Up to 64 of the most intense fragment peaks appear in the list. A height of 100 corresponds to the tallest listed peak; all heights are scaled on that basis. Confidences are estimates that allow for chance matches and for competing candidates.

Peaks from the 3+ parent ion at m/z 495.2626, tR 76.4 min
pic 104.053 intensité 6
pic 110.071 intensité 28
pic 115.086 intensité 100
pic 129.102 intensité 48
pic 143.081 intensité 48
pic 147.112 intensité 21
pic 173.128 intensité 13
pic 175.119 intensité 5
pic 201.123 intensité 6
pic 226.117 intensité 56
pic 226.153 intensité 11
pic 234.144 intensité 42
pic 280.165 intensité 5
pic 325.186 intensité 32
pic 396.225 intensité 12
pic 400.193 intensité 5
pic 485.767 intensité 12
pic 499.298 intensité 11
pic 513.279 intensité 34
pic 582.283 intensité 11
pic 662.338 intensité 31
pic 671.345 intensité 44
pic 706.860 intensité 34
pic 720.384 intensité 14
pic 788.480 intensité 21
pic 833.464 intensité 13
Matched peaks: 147.112 = y(1) +K | 234.144 = y(2) +S | 720.384 = y(7) | 833.464 = y(8) +L | 485.767 = y(9)^2 +H | 671.345 = y(12)^2 +EEL | 706.860 = y(13)^2 +A | 143.081 = b(2) +AA | 129.102 = y(1)-18 | 662.338 = y(12)-18^2 | 115.086 = a(2) | 110.071 = immonium H
Suggested sequence: AAEELHLTQSAVSK [0.99]
PTMs: none
Molecular formula: C63H106N18O23
Monoisotopic mass: 1482.7678 Da
Error: -1.2 ppm
Backbone bonds with an ion: 7 of 13
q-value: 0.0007
Protein: HTH-type transcriptional regulator TrpI (PP_5259, Q88CC2)
Protein positions: 27-40
Precursor neutral mass: 1482.766 Da
Order not shown by the fragments: E3-L5, T8-V12

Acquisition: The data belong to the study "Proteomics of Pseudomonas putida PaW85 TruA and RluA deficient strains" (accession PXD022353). Organism(s): Pseudomonas putida KT2440. Sample conditions: strain: PaW85 (KT2440 isogenic); material: whole cells; genotype: rluA deletion; medium: M9 glucose + casamino acids; time: mid-log phase. Peptides were generated by digestion with trypsin. Data acquired on LTQ Orbitrap XL.